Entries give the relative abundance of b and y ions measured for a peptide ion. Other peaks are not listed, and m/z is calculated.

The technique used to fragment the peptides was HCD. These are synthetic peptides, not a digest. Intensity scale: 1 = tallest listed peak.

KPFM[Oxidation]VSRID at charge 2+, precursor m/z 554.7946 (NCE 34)
134.045 0.44 [y1]
226.155 0.43 [b2]
247.129 0.05 [y2]
368.687 0.02 [y6++]
373.223 0.11 [b3]
403.230 0.07 [y3]
431.734 0.30 [b7++]
442.221 0.14 [y7++]
488.276 0.10 [b8++]
490.262 0.25 [y4]
490.747 1.00 [y8++]
520.259 0.02 [b4]
589.330 0.40 [y5]
619.327 0.02 [b5]
706.359 0.02 [b6]
736.366 0.37 [y6]
883.434 0.43 [y7]
980.487 0.48 [y8]

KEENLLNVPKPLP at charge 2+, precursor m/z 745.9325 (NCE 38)
116.071 1.00 [y1]
229.155 0.53 [y2]
258.145 0.23 [b2]
326.207 0.74 [y3]
387.187 0.21 [b3]
454.302 0.14 [y4]
501.230 0.14 [b4]
551.355 0.42 [y5]
614.314 0.51 [b5]
631.859 0.19 [b11++]
727.398 0.40 [b6]
841.441 0.44 [b7]
940.510 0.72 [b8]

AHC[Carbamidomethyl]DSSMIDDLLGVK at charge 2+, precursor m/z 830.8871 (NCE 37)
147.113 0.26 [y1]
209.103 1.00 [b2]
246.181 0.04 [y2]
303.203 0.28 [y3]
369.134 0.16 [b3]
416.287 0.21 [y4]
484.161 0.05 [b4]
529.371 0.11 [y5]
644.398 0.10 [y6]
658.225 0.03 [b6]
759.425 0.05 [y7]
789.265 0.15 [b7]
872.509 0.03 [y8]
902.349 0.03 [b8]
1132.403 0.15 [b10]
1245.487 0.03 [b11]
1292.640 0.08 [y12]
1452.671 0.11 [y13]

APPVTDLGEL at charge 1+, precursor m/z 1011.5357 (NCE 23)
169.097 0.07 [b2]
266.150 0.03 [b3]
365.218 0.09 [b4]
466.266 0.13 [b5]
581.293 0.23 [b6]
647.325 0.13 [y6]
694.377 0.67 [b7]
751.398 0.26 [b8]
843.446 0.22 [y8]
880.441 1.00 [b9]
940.499 0.15 [y9]

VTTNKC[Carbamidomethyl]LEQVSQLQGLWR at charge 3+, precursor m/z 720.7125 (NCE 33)
175.119 0.17 [y1]
201.123 0.18 [b2]
361.198 0.20 [y2]
409.215 0.02 [b7++]
416.214 0.02 [b4]
473.737 0.06 [b8++]
474.282 0.04 [y3]
531.304 0.50 [y4]
537.766 0.12 [b9++]
544.309 0.04 [b5]
587.300 0.04 [b10++]
630.816 0.02 [b11++]
659.362 0.61 [y5]
672.357 0.01 [y11++]
704.340 0.09 [b6]
751.388 0.02 [b13++]
772.446 0.57 [y6]
817.424 0.11 [b7]
872.962 0.01 [y14++]
900.505 0.35 [y7]
929.983 0.02 [y15++]
946.466 0.21 [b8]
980.507 0.03 [y16++]
987.537 1.00 [y8]
1031.031 0.03 [y17++]
1074.525 0.16 [b9]
1086.605 0.23 [y9]
1173.593 0.03 [b10]
1214.664 0.10 [y10]
1260.625 0.01 [b11]
1343.707 0.04 [y11]
1388.684 0.01 [b12]
1456.791 0.02 [y12]
1616.821 0.03 [y13]

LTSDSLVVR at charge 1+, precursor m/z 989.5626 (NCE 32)
175.119 0.35 [y1]
215.139 0.02 [b2]
274.187 0.07 [y2]
373.256 0.03 [y3]
417.198 0.03 [b4]
486.340 0.03 [y4]
504.230 0.11 [b5]
573.372 1.00 [y5]
617.314 0.12 [b6]
688.399 0.04 [y6]
716.383 0.08 [b7]
775.431 0.03 [y7]